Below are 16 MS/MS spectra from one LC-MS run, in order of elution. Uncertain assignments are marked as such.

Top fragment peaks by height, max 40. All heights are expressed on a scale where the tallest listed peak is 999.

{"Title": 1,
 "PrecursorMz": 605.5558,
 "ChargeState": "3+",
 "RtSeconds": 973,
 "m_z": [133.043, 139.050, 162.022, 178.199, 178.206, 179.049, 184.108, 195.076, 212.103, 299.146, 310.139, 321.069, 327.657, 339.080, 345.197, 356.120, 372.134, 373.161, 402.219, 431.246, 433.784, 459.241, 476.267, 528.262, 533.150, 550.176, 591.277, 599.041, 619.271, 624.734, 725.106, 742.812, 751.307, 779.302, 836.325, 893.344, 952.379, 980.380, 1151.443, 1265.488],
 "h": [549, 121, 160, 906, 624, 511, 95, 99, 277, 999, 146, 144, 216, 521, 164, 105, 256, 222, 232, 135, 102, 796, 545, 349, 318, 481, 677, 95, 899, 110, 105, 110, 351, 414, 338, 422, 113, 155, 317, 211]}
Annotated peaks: 179.05 y1; 339.08 y2; 550.18 y4; 345.20 b1; 402.22 b2; 459.24 b3; 619.27 b4; 779.30 b5; 836.33 b6; 893.34 b7; 980.38 b8; 1151.44 b10; 1265.49 b11; 321.07 y2-H2O; 533.15 y4-NH3; 431.25 a3; 591.28 a4; 751.31 a5; 952.38 a8; 184.11 int NP-CO; 212.10 int NP; 372.13 int PNC[Carbamidomethyl]; 133.04 Imm-C(cam)
Proposed sequence: [TMT6plex]-DGGC[Carbamidomethyl]C[Carbamidomethyl]GGSGNNPNC[Carbamidomethyl]C[Carbamidomethyl]
Reliability: near certain
Also possible: none
Share of listed intensity explained: 63%; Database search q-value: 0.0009; Protein's organism: Mus musculus; Residues the ladder does not order: G9-N10, P12-N13

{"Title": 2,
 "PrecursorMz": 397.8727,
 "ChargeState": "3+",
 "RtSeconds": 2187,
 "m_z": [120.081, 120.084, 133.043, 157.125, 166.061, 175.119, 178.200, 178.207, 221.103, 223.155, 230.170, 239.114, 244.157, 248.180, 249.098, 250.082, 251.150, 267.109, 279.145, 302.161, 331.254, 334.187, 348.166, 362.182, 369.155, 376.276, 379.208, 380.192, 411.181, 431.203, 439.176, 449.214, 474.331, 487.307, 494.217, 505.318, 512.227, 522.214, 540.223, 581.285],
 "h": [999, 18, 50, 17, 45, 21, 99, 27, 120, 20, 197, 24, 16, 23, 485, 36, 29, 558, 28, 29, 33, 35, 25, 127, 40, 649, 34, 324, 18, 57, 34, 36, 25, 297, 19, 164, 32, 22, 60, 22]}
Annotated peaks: 376.28 y1; 505.32 y2; 267.11 b2; 380.19 b3; 540.22 b4; 487.31 y2-H2O; 244.16 y2-H2O^2; 249.10 b2-H2O; 362.18 b3-H2O; 522.21 b4-H2O; 239.11 a2; 512.23 a4; 223.16 int HI-CO; 251.15 int HI; 411.18 int HIC[Carbamidomethyl]; 120.08 Imm-F; 133.04 Imm-C(cam); 230.17 whole tag
Proposed sequence: EHIC[Carbamidomethyl]FEK[TMT6plex]
Reliability: near certain
Also possible: none
Share of listed intensity explained: 83%; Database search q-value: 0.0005; Protein's organism: Mus musculus; Residues the ladder does not order: E1-H2

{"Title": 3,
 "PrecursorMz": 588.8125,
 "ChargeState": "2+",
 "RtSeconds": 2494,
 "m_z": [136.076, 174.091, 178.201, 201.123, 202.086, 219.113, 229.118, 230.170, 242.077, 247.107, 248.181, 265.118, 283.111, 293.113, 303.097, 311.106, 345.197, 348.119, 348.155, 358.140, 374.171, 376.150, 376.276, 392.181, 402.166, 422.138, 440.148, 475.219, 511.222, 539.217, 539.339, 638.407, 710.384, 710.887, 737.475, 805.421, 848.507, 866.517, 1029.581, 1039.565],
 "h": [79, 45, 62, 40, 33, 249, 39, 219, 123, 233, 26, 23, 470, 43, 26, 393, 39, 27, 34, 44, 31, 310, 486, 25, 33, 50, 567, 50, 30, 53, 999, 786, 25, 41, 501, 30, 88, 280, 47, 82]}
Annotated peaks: 376.28 y1; 539.34 y2; 638.41 y3; 737.48 y4; 866.52 y5; 1029.58 y6; 311.11 b2; 440.15 b3; 539.22 b4; 848.51 y5-H2O; 247.11 b2-CH4SO; 376.15 b3-CH4SO; 422.14 b3-H2O; 475.22 b4-CH4SO; 283.11 a2; 511.22 a4; 201.12 int EV-CO; 229.12 int EV; 265.12 int YE-CO; 293.11 int YE; 374.17 int YEV-H2O; 392.18 int YEV; 136.08 Imm-Y; 230.17 whole tag
Proposed sequence: M[Oxidation]YEVVYK[TMT6plex]
Reliability: near certain
Also possible: none
Share of listed intensity explained: 86%; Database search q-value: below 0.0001; Protein's organism: Mus musculus; Residues the ladder does not order: none

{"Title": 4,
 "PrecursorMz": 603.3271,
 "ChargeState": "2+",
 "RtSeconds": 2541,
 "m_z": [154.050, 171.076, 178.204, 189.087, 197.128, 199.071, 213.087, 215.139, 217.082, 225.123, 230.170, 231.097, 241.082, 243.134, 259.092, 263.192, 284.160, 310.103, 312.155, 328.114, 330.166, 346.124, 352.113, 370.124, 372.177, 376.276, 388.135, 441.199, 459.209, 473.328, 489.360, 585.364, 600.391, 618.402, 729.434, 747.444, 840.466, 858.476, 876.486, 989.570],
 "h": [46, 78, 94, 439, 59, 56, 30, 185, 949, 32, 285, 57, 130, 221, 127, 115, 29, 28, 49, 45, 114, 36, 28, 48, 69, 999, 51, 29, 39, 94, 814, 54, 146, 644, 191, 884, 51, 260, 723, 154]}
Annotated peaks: 376.28 y1; 489.36 y2; 618.40 y3; 747.44 y4; 876.49 y5; 989.57 y6; 217.08 b2; 330.17 b3; 459.21 b4; 600.39 y3-H2O; 729.43 y4-H2O; 858.48 y5-H2O; 199.07 b2-H2O; 312.16 b3-H2O; 441.20 b4-H2O; 189.09 a2; 215.14 int EI-CO; 225.12 int EI-H2O; 231.10 int EE-CO; 241.08 int EE-H2O; 243.13 int EI; 259.09 int EE; 370.12 int EEE-H2O; 372.18 int EIE; 388.14 int EEE; 230.17 whole tag
Proposed sequence: SEIEEELK[TMT6plex]
Reliability: toss-up
Also possible: SELEEELK[TMT6plex] [toss-up]

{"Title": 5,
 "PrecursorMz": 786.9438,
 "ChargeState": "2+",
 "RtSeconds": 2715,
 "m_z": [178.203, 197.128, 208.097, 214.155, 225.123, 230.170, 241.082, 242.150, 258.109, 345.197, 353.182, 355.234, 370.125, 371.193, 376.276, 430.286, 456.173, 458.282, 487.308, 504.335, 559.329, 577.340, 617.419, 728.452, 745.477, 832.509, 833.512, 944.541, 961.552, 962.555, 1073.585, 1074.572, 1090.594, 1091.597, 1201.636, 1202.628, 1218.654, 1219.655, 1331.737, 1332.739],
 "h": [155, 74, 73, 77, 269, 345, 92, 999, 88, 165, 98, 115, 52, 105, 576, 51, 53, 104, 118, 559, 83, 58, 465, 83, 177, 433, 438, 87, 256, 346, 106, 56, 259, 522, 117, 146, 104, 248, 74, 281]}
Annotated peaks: 376.28 y1; 504.34 y2; 617.42 y3; 745.48 y4; 832.51 y5; 961.55 y6; 1090.59 y7; 1218.65 y8; 1331.74 y9; 242.15 b2; 355.23 b3; 487.31 y2-NH3; 728.45 y4-NH3; 1201.64 y8-NH3; 225.12 b2-NH3; 214.16 a2; 258.11 int QE; 353.18 int LQE-H2O; 371.19 int LQE; 230.17 whole tag; 833.51 y5 M+1
Proposed sequence: LQLQEESQLQK[TMT6plex]
Reliability: near certain
Also possible: none
Share of listed intensity explained: 68%; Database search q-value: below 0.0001; Protein's organism: Mus musculus; Residues the ladder does not order: L1-Q2

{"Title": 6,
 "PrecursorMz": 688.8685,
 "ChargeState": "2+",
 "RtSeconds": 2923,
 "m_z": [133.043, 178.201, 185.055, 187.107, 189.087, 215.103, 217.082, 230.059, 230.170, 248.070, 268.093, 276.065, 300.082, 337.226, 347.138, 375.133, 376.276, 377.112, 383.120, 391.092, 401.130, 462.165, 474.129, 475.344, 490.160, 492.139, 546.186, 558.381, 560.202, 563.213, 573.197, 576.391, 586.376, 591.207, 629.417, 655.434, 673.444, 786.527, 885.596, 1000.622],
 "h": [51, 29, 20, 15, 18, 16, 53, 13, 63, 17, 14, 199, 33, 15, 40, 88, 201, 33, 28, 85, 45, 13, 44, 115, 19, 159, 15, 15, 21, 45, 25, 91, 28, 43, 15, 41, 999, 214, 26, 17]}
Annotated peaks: 376.28 y1; 475.34 y2; 576.39 y3; 673.44 y4; 786.53 y5; 885.60 y6; 1000.62 y7; 217.08 b2; 377.11 b3; 492.14 b4; 591.21 b5; 558.38 y3-H2O; 655.43 y4-H2O; 474.13 b4-H2O; 573.20 b5-H2O; 189.09 a2; 563.21 a5; 187.11 int DV-CO; 215.10 int DV; 248.07 int DC[Carbamidomethyl]-CO; 276.07 int DC[Carbamidomethyl]; 375.13 int C[Carbamidomethyl]DV; 391.09 int DC[Carbamidomethyl]D; 490.16 int DC[Carbamidomethyl]DV; 133.04 Imm-C(cam); 230.17 whole tag
Proposed sequence: TDC[Carbamidomethyl]DVLPTVK[TMT6plex]
Reliability: near certain
Also possible: none
Share of listed intensity explained: 89%; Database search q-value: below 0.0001; Protein's organism: Mus musculus; Residues the ladder does not order: T1-D2

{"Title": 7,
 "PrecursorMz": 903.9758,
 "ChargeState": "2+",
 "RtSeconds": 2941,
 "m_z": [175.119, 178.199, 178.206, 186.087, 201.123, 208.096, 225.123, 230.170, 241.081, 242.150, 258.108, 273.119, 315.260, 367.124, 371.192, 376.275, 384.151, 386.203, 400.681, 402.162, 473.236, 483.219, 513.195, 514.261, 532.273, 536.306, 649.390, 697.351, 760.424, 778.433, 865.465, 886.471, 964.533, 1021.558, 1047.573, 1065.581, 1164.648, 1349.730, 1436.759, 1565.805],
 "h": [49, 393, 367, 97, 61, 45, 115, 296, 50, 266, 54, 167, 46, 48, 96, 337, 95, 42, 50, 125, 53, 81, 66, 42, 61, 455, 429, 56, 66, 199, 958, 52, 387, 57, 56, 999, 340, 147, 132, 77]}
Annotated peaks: 376.28 y1; 536.31 y2; 649.39 y3; 778.43 y4; 865.47 y5; 964.53 y6; 1065.58 y7; 1164.65 y8; 1349.73 y10; 1436.76 y11; 1565.81 y12; 242.15 b2; 371.19 b3; 760.42 y4-H2O; 1047.57 y7-H2O; 225.12 b2-NH3; 186.09 int GQ; 201.12 int VT; 258.11 int QE; 273.12 int SGQ; 386.20 int GQVT; 402.16 int QESG; 230.17 whole tag
Proposed sequence: LQESGQVTVSELC[Carbamidomethyl]K[TMT6plex]
Reliability: near certain
Also possible: none
Share of listed intensity explained: 79%; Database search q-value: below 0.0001; Protein's organism: Mus musculus; Residues the ladder does not order: L1-Q2, G5-Q6

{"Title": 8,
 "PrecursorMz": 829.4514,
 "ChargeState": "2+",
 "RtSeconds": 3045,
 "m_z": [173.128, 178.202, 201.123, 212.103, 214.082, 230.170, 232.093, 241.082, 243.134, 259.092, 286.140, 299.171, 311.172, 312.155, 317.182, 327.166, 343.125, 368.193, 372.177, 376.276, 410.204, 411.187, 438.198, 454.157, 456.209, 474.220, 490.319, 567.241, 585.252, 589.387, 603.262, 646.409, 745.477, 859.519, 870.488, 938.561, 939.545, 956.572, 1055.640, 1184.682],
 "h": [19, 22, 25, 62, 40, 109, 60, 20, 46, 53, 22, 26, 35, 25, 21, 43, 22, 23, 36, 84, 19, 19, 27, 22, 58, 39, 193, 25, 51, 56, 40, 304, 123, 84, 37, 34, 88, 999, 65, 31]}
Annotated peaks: 376.28 y1; 490.32 y2; 589.39 y3; 646.41 y4; 745.48 y5; 859.52 y6; 956.57 y7; 1055.64 y8; 1184.68 y9; 232.09 b3; 474.22 b5; 603.26 b6; 939.55 y7-NH3; 214.08 b3-H2O; 327.17 b4-H2O; 456.21 b5-H2O; 585.25 b6-H2O; 173.13 int SL-CO; 201.12 int SL; 212.10 int PN; 241.08 int EE-H2O; 243.13 int LE; 259.09 int EE; 311.17 int VPN; 368.19 int PNVG; 372.18 int LEE; 230.17 whole tag
Proposed sequence: SGSLEEVPNVGVNK[TMT6plex]
Reliability: near certain
Also possible: none
Share of listed intensity explained: 90%; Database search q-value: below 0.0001; Protein's organism: Mus musculus; Residues the ladder does not order: S1-S3, L4-E5

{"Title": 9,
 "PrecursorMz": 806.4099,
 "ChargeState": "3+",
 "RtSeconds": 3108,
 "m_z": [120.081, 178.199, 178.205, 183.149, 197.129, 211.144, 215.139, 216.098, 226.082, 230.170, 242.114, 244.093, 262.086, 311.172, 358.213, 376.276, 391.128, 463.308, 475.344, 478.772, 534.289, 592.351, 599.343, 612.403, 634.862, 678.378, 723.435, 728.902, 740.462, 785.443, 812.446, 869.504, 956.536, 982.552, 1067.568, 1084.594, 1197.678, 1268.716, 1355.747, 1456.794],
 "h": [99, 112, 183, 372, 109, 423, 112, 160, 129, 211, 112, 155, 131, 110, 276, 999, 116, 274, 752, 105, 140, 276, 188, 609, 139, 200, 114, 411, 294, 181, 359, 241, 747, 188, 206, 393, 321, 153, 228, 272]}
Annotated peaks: 376.28 y1; 475.34 y2; 612.40 y3; 740.46 y4; 869.50 y5; 956.54 y6; 478.77 y6^2; 1084.59 y7; 1197.68 y8; 599.34 y8^2; 1268.72 y9; 634.86 y9^2; 1355.75 y10; 678.38 y10^2; 1456.79 y11; 728.90 y11^2; 785.44 y12^2; 215.14 b2; 723.44 y4-NH3; 1067.57 y7-NH3; 534.29 y7-NH3^2; 197.13 b2-H2O; 311.17 b3-H2O; 216.10 int TN; 226.08 int NE-H2O; 244.09 int NE; 262.09 int NM[Oxidation]; 391.13 int ENM[Oxidation]; 230.17 whole tag
Proposed sequence: LTNENM[Oxidation]EITSALQSEQHVK[TMT6plex]
Reliability: near certain
Also possible: none
Share of listed intensity explained: 75%; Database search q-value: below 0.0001; Protein's organism: Mus musculus; Residues the ladder does not order: L1-T2, N3-E7

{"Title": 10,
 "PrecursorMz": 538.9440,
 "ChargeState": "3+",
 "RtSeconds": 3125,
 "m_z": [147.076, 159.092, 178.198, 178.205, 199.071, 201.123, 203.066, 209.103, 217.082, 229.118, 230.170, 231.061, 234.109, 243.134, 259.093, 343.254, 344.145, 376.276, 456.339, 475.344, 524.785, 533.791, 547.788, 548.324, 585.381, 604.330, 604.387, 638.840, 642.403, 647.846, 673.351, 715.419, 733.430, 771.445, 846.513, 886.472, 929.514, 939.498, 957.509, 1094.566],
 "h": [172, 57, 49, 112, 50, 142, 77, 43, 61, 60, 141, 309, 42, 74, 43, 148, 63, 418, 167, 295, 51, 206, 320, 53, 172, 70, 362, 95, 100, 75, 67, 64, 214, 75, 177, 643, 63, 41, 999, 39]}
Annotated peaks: 147.08 y1; 234.11 y2; 343.25 b1; 456.34 b2; 585.38 b3; 642.40 b4; 771.45 b5; 886.47 b6; 957.51 b7; 1094.57 b8; 547.79 b8^2; 604.33 b9^2; 647.85 b10^2; 217.08 y2-NH3; 939.50 b7-H2O; 638.84 b10-H2O^2; 929.51 a7; 201.12 int LS; 209.10 int AH; 243.13 int LE; 230.17 whole tag
Proposed sequence: [TMT6plex]-LLEGEDAHLSSSQ
Reliability: near certain
Also possible: none
Share of listed intensity explained: 57%; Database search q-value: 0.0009; Residues the ladder does not order: none

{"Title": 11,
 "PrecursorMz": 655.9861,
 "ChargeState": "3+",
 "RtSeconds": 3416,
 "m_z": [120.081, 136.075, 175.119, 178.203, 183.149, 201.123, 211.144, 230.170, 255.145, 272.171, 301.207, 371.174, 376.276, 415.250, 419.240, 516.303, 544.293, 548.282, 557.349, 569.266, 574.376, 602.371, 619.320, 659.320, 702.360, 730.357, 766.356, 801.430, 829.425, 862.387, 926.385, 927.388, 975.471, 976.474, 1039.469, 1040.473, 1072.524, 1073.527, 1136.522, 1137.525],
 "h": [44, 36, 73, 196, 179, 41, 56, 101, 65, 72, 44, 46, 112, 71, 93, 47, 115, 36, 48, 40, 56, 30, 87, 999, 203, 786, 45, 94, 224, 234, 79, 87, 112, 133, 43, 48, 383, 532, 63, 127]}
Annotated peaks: 175.12 y1; 272.17 y2; 419.24 y3; 548.28 y4; 619.32 y5; 766.36 y6; 926.39 y7; 1039.47 y8; 1136.52 y9; 301.21 b1; 415.25 b2; 544.29 b3; 659.32 b4; 730.36 b5; 829.43 b6; 255.15 y2-NH3; 862.39 y7-CH4SO; 975.47 y8-CH4SO; 1072.52 y9-CH4SO; 516.30 a3; 702.36 a5; 801.43 a6; 183.15 int PL-CO; 211.14 int PL; 371.17 int PLC[Carbamidomethyl]; 120.08 Imm-F; 230.17 whole tag; 927.39 y7 M+1; 976.47 y8-CH4SO M+1; 1040.47 y8 M+1; 1073.53 y9-CH4SO M+1; 1137.53 y9 M+1
Proposed sequence: [TMT6plex]-ANEDAVPLC[Carbamidomethyl]M[Oxidation]AEFPR picked at isotope +1
Reliability: near certain
Also possible: none
Share of listed intensity explained: 90%; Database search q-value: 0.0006; Protein's organism: Mus musculus; Residues the ladder does not order: none

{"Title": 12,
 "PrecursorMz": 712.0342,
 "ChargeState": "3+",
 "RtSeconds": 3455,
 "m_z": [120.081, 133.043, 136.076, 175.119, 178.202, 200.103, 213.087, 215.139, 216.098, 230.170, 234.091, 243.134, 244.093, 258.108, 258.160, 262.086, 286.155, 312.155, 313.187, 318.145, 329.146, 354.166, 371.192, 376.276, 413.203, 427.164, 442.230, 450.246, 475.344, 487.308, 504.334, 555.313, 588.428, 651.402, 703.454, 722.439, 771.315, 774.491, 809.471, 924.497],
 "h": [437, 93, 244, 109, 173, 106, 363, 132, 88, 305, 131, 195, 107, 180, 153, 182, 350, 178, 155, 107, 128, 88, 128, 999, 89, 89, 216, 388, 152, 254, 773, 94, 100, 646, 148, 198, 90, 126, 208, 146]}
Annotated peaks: 376.28 y1; 504.33 y2; 651.40 y3; 722.44 y4; 809.47 y5; 924.50 y6; 313.19 b3; 442.23 b4; 555.31 b5; 487.31 y2-NH3; 200.10 int AQ; 213.09 int PD; 215.14 int EL-CO; 216.10 int TN; 243.13 int EL; 244.09 int NE; 258.11 int QE; 312.16 int PDV; 329.15 int AQE; 371.19 int QEL; 413.20 int PDVT; 120.08 Imm-F; 230.17 whole tag
Proposed sequence: LAQELPDVTNEDSAFQK[TMT6plex]
Reliability: near certain
Also possible: none
Share of listed intensity explained: 69%; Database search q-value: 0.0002; Protein's organism: Mus musculus; Residues the ladder does not order: L1-Q3, P6-E11

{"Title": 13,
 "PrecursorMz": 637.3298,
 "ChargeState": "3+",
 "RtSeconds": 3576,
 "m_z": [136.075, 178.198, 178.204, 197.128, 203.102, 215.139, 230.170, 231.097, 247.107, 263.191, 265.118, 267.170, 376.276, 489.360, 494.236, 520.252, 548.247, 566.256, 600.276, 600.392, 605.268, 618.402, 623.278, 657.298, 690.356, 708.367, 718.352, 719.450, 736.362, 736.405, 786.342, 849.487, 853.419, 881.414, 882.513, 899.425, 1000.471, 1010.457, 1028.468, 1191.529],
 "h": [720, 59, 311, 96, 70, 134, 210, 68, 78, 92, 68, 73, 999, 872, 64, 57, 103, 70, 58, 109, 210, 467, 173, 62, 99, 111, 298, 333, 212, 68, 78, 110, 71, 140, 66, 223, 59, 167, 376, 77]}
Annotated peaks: 376.28 y1; 489.36 y2; 618.40 y3; 719.45 y4; 882.51 y5; 566.26 b5; 623.28 b6; 736.36 b7; 899.43 b8; 1028.47 b9; 1191.53 b10; 600.39 y3-H2O; 548.25 b5-H2O; 605.27 b6-H2O; 718.35 b7-H2O; 881.41 b8-H2O; 1010.46 b9-H2O; 215.14 a2; 708.37 a7; 1000.47 a9; 203.10 int TE-CO; 231.10 int TE; 247.11 int YT-H2O; 265.12 int YT; 136.08 Imm-Y; 230.17 whole tag
Proposed sequence: ELGEHGLYEYTELK[TMT6plex]
Reliability: near certain
Also possible: none
Share of listed intensity explained: 83%; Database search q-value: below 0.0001; Residues the ladder does not order: E1-H5

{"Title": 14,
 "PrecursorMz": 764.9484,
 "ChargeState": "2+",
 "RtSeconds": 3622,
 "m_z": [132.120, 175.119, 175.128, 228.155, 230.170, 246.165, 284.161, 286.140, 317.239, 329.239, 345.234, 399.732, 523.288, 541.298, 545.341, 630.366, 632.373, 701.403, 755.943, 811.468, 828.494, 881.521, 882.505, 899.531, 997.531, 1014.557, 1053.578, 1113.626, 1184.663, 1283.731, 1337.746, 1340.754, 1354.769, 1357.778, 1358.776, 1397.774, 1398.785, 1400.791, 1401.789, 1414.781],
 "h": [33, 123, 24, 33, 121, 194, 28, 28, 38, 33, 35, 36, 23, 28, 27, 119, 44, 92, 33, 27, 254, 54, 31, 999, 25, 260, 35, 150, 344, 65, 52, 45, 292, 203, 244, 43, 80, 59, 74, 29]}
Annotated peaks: no ion series assigned
Proposed sequence: not identified

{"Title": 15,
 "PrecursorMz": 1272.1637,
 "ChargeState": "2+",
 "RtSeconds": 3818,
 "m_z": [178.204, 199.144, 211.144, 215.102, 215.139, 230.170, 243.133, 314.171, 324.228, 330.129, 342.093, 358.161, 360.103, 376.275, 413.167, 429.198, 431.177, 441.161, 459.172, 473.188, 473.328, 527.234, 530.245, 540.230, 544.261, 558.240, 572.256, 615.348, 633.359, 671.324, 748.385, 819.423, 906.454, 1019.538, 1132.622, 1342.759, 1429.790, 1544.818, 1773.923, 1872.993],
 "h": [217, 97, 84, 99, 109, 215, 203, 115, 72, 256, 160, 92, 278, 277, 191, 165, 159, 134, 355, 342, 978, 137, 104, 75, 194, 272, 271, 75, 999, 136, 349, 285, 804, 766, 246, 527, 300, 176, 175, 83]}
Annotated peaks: 376.28 y1; 473.33 y2; 633.36 y3; 748.39 y4; 819.42 y5; 906.45 y6; 1019.54 y7; 1132.62 y8; 1342.76 y10; 1429.79 y11; 1544.82 y12; 1773.92 y14; 1872.99 y15; 243.13 b2; 358.16 b3; 473.19 b4; 572.26 b5; 671.32 b6; 615.35 y3-H2O; 215.14 a2; 544.26 a5; 199.14 int VV; 211.14 int PL; 215.10 int DV; 314.17 int DVV; 324.23 int PLI; 330.13 int DDV; 342.09 int EDD-H2O; 360.10 int EDD; 429.20 int DDVV; 459.17 int EDDV; 230.17 whole tag
Proposed sequence: IEDDVVVTQDSPLILSADC[Carbamidomethyl]PK[TMT6plex]
Reliability: near certain
Also possible: none
Share of listed intensity explained: 88%; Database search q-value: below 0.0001; Protein's organism: Mus musculus; Residues the ladder does not order: I1-E2, T8-Q9, P12-L13

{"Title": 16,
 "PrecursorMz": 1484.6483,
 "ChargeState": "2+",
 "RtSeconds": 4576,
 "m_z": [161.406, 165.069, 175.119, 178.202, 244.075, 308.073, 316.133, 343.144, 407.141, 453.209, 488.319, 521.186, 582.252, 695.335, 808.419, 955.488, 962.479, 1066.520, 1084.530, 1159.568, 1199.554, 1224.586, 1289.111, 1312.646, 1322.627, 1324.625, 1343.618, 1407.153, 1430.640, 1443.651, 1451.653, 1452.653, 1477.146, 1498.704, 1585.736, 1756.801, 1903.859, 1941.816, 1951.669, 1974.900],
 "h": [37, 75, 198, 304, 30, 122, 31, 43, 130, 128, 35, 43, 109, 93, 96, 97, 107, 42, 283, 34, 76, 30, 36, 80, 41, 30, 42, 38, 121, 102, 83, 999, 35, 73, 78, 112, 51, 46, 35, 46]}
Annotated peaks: 175.12 y1; 453.21 y3; 582.25 y4; 695.34 y5; 808.42 y6; 955.49 y7; 1084.53 y8; 1199.55 y9; 1312.65 y10; 1498.70 y12; 1585.74 y13; 1756.80 y15; 1903.86 y16; 1974.90 y17; 308.07 b2; 407.14 b3; 521.19 b4; 1066.52 y8-H2O; 244.08 b2-CH4SO; 343.14 b3-CH4SO
Proposed sequence: M[Oxidation]C[Carbamidomethyl]VNTEWGAFGNSGELDEFLLEYDR
Reliability: near certain
Also possible: none
Share of listed intensity explained: 46%; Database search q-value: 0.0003; Protein's organism: Mus musculus; Residues the ladder does not order: M1-C2, T5-G8, G11-N12, G14-E15, Y23-D24

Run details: Origin (species): Mus musculus. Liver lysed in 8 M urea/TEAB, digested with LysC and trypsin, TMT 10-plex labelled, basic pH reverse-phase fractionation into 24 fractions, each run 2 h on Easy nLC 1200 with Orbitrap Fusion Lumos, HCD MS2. Experimental condition: run type: fraction series; material: liver; genotype: Hlcs floxed; time: 24 h fasted; tmt mix: eGFP-injected control and iCre-injected Hlcs liver knockout; fraction: 23. Protein cleavage by trypsin. Instrument: Orbitrap Fusion Lumos (fragmentation by HCD).